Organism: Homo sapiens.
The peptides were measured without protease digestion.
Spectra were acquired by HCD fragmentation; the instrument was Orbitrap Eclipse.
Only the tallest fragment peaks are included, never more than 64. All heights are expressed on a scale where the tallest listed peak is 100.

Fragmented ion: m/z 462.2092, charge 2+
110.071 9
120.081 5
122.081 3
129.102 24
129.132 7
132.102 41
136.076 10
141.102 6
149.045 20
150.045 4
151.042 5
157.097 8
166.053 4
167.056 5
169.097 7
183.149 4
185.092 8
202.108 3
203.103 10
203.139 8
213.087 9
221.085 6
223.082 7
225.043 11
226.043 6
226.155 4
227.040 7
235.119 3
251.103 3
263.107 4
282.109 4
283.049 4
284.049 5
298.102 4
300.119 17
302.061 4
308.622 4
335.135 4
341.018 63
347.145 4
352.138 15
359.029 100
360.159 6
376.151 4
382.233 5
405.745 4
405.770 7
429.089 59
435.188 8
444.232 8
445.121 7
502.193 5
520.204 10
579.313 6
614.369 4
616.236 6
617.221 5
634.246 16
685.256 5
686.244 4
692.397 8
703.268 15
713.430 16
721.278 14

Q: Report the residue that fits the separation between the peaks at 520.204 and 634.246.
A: Spacing 114.042 -> asparagine (N), residue mass 114.043.

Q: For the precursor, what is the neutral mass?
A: Neutral mass = 2 × (m/z − 1.00728) = 922.404 Da.

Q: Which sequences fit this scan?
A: SPDYGNSAL
Match probability: 0.99

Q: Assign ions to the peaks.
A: 132.102 (y1) | 203.139 (y2) | 185.092 (b2) | 300.119 (b3) | 520.204 (b5) | 634.246 (b6) | 721.278 (b7) | 282.109 (b3-H2O) | 502.193 (b5-H2O) | 616.236 (b6-H2O) | 617.221 (b6-NH3) | 703.268 (b7-H2O) | 157.097 (a2) | 335.135 (int. YGN) | 376.151 (int. PDY) | 136.076 (imm(Y))

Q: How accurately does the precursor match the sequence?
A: +0.7 ppm, based on a calculated m/z of 462.2089.

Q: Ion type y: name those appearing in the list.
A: y1 and y2.